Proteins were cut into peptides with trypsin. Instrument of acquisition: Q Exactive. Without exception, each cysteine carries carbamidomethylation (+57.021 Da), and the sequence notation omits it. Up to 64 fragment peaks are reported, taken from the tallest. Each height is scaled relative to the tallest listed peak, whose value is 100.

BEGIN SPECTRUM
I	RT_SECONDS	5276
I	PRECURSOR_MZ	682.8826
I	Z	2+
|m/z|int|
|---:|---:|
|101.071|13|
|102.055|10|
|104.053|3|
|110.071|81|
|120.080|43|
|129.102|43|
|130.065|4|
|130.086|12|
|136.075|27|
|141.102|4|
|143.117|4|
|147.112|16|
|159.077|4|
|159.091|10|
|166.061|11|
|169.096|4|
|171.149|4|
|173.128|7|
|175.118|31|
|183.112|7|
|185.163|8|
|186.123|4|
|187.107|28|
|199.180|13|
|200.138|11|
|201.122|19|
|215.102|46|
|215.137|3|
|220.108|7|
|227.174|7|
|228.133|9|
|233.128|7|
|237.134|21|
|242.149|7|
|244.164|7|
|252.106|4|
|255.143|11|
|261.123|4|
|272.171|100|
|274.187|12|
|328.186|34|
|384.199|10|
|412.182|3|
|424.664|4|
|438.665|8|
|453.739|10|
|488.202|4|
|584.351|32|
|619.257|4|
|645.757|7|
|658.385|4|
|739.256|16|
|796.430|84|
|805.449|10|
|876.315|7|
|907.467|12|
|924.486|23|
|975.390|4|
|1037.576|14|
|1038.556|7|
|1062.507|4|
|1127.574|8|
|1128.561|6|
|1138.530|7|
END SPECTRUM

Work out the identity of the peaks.
272.17: y2 | 796.43: y7 | 215.10: b2 | 328.19: b3 | 584.35: y5 | 175.12: y1 | 187.11: a2 | 924.49: y8 | 1037.58: y9 | 199.18: int LL-CO | 101.07: Q immonium | 907.47: y8-NH3 | 255.14: y2-NH3 | 453.74: y8-H2O 2+ | 242.15: int LQ | 227.17: int LL | 412.18: int QPDA

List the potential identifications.
DVLLQPDAQIPR
Probability: 99%

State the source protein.
TBC1 domain family member 15 (MEDL_55396, A0A8S3UA78), residues 214 to 225; it is shared, with other genes numbering 1.

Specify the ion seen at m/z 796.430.
m/z 796.430 represents y7, namely the last 7 residues (PDAQIPR), charge 1+.

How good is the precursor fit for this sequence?
The m/z calculates to 682.8803, so the error is +3.4 ppm.